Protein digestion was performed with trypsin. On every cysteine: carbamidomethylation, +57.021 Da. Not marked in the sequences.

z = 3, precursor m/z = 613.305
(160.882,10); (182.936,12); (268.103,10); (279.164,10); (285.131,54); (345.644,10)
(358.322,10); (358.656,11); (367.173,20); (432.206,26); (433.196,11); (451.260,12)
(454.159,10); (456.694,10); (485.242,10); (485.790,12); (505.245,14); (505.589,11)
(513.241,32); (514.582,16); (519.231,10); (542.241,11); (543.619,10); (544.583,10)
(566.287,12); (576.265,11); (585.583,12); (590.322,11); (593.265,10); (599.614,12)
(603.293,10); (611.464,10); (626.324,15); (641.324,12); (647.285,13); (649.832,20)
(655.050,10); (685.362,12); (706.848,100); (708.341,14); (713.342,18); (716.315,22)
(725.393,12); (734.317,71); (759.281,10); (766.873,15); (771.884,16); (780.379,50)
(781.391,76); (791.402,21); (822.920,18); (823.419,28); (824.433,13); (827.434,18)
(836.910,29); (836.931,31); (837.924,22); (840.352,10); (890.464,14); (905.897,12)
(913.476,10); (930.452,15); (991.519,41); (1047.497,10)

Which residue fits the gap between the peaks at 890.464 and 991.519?
The observed gap, 101.055, agrees with the residue mass of threonine (T), 101.048.

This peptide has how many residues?
Number of residues: 15.

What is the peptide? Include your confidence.
FHFSQSLTVIHDFLF, firm, 99%

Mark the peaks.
{"y2": 279.164, "b2": 285.131, "b6-H2O(2+)": 358.656, "b3": 432.206, "TVIH internal": 451.260, "IHDF internal": 513.241, "b4": 519.231, "b5": 647.285, "b12(2+)": 706.848, "b6-H2O": 716.315, "b6": 734.317, "b13(2+)": 780.379, "y6": 791.402, "b14(2+)": 836.931, "y7": 890.464, "b8-H2O": 930.452, "y8": 991.519, "b9": 1047.497}

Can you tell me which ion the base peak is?
It is b12(2+) at m/z 706.848: the first 12 residues (FHFSQSLTVIHD), charge 2+.

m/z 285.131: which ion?
Identity of m/z 285.131: b2 - the first 2 residues (FH), charge 1+.

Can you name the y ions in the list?
y2, y6, y7 and y8.

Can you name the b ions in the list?
b2, b3, b4, b5, b6, b9, b12, b13 and b14.